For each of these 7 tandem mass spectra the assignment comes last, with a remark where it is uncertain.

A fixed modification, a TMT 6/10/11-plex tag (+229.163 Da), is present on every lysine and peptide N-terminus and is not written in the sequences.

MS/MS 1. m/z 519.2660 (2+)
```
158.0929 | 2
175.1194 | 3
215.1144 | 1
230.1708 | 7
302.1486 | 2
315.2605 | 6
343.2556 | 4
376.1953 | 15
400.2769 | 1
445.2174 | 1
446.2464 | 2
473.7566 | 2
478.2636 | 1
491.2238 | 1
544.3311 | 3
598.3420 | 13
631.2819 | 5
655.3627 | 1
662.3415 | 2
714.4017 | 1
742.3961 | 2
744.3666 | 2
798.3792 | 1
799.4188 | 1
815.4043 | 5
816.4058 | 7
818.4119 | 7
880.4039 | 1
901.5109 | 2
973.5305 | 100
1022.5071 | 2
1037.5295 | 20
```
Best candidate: IGM(+15.99)DGSGR (90%)
Ion assignments:
- 1037.5295: parent
- 376.1953: y4
- 598.3420: b4-CH4SO
- 230.1708: tag ion
- 315.2605: a1
- 631.2819: y7-CH4SO
- 343.2556: b1
- 175.1194: y1
- 302.1486: y3-NH3
- 158.0929: y1-NH3
- 742.3961: b6-CH4SO
- 662.3415: b4
- 655.3627: b5-CH4SO
- 799.4188: b7-CH4SO
- 491.2238: y5
- 400.2769: b2
- 215.1144: y2-NH3

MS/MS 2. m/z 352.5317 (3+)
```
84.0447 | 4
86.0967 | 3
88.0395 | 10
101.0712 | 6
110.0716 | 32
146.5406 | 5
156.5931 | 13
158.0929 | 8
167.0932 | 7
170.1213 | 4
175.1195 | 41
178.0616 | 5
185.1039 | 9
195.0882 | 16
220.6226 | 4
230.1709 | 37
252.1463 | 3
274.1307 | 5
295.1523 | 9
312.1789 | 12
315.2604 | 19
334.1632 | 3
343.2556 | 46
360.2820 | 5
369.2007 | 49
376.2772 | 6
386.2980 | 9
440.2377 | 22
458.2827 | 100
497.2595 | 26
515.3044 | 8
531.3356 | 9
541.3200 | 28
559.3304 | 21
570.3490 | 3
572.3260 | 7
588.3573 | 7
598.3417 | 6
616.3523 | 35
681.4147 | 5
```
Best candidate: LDTGAGHR (95%)
Ion assignments:
- 458.2827: b2
- 369.2007: y3
- 343.2556: b1
- 175.1195: y1
- 230.1709: tag ion
- 616.3523: b4
- 110.0716: imm(H)
- 541.3200: b3-H2O
- 497.2595: y5
- 440.2377: y4
- 559.3304: b3
- 315.2604: a1
- 195.0882: internal GH
- 156.5931: y2^2+
- 312.1789: y2
- 88.0395: imm(D)
- 531.3356: a3
- 295.1523: y2-NH3
- 185.1039: y3^2+
- 158.0929: y1-NH3
- 588.3573: a4
- 167.0932: internal GH-CO
- 598.3417: b4-H2O
- 220.6226: y4^2+
- 86.0967: imm(L/I)

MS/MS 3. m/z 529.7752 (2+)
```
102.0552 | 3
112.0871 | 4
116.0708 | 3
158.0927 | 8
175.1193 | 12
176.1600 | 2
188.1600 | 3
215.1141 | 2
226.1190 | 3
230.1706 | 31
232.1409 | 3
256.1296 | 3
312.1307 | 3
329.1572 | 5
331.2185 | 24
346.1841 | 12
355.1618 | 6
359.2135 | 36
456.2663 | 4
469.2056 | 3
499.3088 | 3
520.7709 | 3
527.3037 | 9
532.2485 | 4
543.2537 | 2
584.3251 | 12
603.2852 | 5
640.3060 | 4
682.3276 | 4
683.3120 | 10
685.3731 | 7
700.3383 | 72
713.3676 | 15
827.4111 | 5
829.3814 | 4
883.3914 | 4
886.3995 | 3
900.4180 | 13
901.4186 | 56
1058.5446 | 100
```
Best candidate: EPAGENGR (95%)
Ion assignments:
- 1058.5446: parent
- 700.3383: y7
- 359.2135: b1
- 230.1706: tag ion
- 331.2185: a1
- 713.3676: b5
- 346.1841: y3
- 175.1193: y1
- 584.3251: b4
- 683.3120: y7-NH3
- 527.3037: b3
- 158.0927: y1-NH3
- 685.3731: a5
- 355.1618: internal PAGE
- 329.1572: y3-NH3
- 827.4111: b6
- 603.2852: y6
- 532.2485: y5
- 112.0871: imm(R-NH3)
- 682.3276: y7-H2O
- 456.2663: b2
- 520.7709: parent-H2O^2+
- 102.0552: imm(E)
- 499.3088: a3
- 232.1409: y2
- 226.1190: internal PAG
- 469.2056: internal PAGEN
- 215.1141: y2-NH3

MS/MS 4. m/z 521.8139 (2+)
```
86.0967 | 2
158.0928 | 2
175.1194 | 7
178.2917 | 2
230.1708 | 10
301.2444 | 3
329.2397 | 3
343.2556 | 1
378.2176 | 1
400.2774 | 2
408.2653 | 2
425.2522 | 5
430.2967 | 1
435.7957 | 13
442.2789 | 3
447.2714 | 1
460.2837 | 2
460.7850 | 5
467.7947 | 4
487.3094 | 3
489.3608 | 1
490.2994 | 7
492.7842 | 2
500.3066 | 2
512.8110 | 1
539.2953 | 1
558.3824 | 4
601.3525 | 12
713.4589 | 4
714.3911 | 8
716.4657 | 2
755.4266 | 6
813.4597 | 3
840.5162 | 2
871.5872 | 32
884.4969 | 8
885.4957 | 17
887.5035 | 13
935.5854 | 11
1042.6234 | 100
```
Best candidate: VASNPGLR (85%) / none of these (15%)
Ion assignments:
- 1042.6234: parent
- 601.3525: b4
- 230.1708: tag ion
- 714.3911: y7
- 175.1194: y1
- 755.4266: b6
- 425.2522: y4-NH3
- 329.2397: b1
- 301.2444: a1
- 442.2789: y4
- 487.3094: b3
- 400.2774: b2
- 86.0967: imm(L/I)
- 158.0928: y1-NH3
- 539.2953: y5-NH3
- 512.8110: parent-H2O^2+

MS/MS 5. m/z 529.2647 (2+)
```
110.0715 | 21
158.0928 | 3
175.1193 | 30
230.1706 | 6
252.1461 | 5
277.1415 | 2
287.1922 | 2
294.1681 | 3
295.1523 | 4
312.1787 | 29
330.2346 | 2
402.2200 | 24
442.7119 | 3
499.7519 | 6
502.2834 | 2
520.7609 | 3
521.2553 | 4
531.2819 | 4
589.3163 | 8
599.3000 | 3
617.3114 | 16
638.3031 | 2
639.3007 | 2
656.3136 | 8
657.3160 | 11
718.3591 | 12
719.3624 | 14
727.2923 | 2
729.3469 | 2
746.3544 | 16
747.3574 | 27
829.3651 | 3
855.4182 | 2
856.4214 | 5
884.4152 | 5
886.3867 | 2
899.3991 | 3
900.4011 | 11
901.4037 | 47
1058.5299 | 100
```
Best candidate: GDQSEHR (75%) / none of these (25%)
Ion assignments:
- 175.1193: y1
- 312.1787: y2
- 402.2200: b2
- 110.0715: imm(H)
- 746.3544: b5
- 617.3114: b4
- 718.3591: a5
- 656.3136: y5
- 589.3163: a4
- 230.1706: tag ion
- 295.1523: y2-NH3
- 158.0928: y1-NH3
- 599.3000: b4-H2O
- 294.1681: y2-H2O
- 502.2834: a3
- 287.1922: b1
- 638.3031: y5-H2O

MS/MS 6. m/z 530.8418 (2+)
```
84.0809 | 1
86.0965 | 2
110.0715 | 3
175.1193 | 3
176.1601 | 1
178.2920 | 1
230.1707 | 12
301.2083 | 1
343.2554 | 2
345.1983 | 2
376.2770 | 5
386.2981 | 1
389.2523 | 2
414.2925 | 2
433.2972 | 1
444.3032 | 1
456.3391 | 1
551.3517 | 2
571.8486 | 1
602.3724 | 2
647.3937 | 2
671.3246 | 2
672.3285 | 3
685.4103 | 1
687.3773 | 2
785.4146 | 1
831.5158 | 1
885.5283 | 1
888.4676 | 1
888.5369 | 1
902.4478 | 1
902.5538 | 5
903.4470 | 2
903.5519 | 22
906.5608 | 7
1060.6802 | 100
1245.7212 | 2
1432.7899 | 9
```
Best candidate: no confident match

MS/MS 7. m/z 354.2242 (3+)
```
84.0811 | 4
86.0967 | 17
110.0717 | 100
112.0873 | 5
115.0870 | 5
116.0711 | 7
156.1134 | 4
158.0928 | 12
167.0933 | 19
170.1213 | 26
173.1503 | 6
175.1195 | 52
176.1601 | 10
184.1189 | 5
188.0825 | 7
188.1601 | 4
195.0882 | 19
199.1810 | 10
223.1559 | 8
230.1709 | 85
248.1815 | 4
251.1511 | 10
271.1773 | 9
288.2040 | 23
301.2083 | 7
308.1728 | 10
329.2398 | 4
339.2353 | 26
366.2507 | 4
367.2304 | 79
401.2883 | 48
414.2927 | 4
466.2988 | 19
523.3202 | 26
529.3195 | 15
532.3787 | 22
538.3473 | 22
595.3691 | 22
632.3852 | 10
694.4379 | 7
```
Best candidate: HVGHLLR (90%)
Ion assignments:
- 110.0717: imm(H)
- 230.1709: tag ion
- 367.2304: b1
- 175.1195: y1
- 401.2883: y3
- 339.2353: a1
- 523.3202: b3
- 288.2040: y2
- 538.3473: y4
- 595.3691: y5
- 195.0882: internal GH
- 466.2988: b2
- 167.0933: internal GH-CO
- 86.0967: imm(L/I)
- 158.0928: y1-NH3
- 308.1728: internal GHL
- 251.1511: internal HL
- 271.1773: y2-NH3
- 223.1559: internal HL-CO
- 694.4379: y6
- 184.1189: b1^2+
- 112.0873: imm(R-NH3)

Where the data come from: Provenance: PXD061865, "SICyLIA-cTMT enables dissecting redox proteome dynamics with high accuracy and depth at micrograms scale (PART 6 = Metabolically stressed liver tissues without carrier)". Taxon: Mus musculus. This study develops SICyLIA-TMT, which labels reduced and reversibly oxidized cysteines with light and heavy iodoacetamide and multiplexes samples with TMT, to quantify cysteine oxidation and protein levels together. This part measures liver tissue from leptin-deficient obese ob/ob mice and lean wild-type mice without a carrier channel, with all samples mixed in one TMT set. Liver lysed in SDS buffer with light IAA; reversible oxidations reduced with DTT and alkylated with heavy IAA; TCA precipitation, Lys-C/trypsin digestion, TMT labelling, high-pH reverse-phase fractionation, nano-LC-MS/MS on Orbitrap Fusion Lumos; MaxQuant. The protease used was trypsin. Instrument = Orbitrap Fusion Lumos. These are deconvoluted peaks, so an ion of higher charge, the precursor included, can appear at its 1+ m/z.